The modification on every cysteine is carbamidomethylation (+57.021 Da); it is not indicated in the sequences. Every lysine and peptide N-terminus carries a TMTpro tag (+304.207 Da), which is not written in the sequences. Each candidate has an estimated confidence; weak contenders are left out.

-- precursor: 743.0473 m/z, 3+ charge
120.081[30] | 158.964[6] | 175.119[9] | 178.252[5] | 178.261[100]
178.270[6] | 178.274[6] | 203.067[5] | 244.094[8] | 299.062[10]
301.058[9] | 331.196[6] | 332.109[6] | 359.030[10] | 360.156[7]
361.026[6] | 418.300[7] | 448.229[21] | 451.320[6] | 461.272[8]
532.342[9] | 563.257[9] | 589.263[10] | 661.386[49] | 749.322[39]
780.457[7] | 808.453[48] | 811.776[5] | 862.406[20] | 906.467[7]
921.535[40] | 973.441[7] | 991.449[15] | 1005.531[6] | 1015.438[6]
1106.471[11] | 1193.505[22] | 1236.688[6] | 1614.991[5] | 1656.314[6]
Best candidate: LNEFLLSDEIGEDSWR
How sure: 0.99
PTMs: only the fixed ones | Calculated mass: 2226.1129 Da | Backbone bonds with an ion: 13 of 15 | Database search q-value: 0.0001 | Protein match: ATP-binding cassette sub-family C member 9 (Abcc9, P70170) | Protein positions: 603-618 | Neutral mass: 2226.120 Da
Annotated peaks:
| m/z | ion |
|---|---|
| 120.081 | imm. F |
| 175.119 | y1 |
| 203.067 | internal-SD |
| 244.094 | internal-NE |
| 332.109 | internal-SDE |
| 418.300 | b1 |
| 448.229 | y3 |
| 532.342 | b2 |
| 563.257 | y4 |
| 661.386 | b3 |
| 749.322 | y6 |
| 780.457 | a4 |
| 808.453 | b4 |
| 862.406 | y7 |
| 921.535 | b5 |
| 973.441 | y8-H2O |
| 991.449 | y8 |
| 1106.471 | y9 |
| 1193.505 | y10 |
| 1236.688 | b8 |

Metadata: The sample under study is from Mus musculus. Peptides were generated by digestion with trypsin. The peptide ions were fragmented by HCD; the mass spectrometer was Orbitrap Fusion Lumos.